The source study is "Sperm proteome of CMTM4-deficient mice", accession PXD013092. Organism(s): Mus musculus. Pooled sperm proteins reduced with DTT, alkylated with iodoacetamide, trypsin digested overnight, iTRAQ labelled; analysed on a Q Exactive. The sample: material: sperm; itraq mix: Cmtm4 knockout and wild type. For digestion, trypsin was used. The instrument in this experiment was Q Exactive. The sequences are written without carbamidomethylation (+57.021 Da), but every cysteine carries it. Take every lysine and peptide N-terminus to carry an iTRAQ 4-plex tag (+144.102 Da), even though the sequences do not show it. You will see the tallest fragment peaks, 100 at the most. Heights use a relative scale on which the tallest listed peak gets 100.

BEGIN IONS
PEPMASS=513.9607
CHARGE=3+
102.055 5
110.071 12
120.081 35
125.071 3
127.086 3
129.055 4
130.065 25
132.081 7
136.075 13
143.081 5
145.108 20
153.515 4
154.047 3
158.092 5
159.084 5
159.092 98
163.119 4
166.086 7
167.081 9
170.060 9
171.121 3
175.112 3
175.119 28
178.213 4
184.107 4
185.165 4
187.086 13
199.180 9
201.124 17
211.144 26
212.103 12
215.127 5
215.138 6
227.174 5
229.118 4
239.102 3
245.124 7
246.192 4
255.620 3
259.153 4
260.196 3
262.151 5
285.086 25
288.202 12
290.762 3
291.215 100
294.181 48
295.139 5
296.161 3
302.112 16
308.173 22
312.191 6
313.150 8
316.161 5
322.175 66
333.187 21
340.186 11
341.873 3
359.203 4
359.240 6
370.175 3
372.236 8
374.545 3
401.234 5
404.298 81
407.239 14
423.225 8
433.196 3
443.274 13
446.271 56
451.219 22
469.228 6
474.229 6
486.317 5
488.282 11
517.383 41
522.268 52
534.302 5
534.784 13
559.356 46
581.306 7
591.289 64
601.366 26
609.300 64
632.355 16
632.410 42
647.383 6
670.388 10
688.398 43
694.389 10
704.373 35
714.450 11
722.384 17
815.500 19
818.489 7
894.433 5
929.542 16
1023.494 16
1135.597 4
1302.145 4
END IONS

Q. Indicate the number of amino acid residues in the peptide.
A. 10 amino acid residues.

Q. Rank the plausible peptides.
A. YVN[Deamidated]SIWDLLK [99%]

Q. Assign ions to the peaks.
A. Y immonium at 136.08, whole tag at 145.11, W immonium at 159.09, int LL-CO at 199.18, int SI at 201.12, int LL at 227.17, int DL at 229.12, y1 at 291.22, int WD at 302.11, b1 at 308.17, y5-NH3^2 at 401.23, y2 at 404.30, b2 at 407.24, y3 at 517.38, b3 at 522.27, a4 at 581.31, b4-H2O at 591.29, b4 at 609.30, y4 at 632.41, a5 at 694.39, b5-H2O at 704.37, b5 at 722.38, y5 at 818.49, b7 at 1023.49

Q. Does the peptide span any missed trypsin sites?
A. None present.

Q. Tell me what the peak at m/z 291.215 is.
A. mz=291.215; ion=y1; description=the last residue (K), charge 1+

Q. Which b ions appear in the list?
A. b1, b2, b3, b4, b5 and b7.

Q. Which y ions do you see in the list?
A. y1, y2, y3, y4 and y5.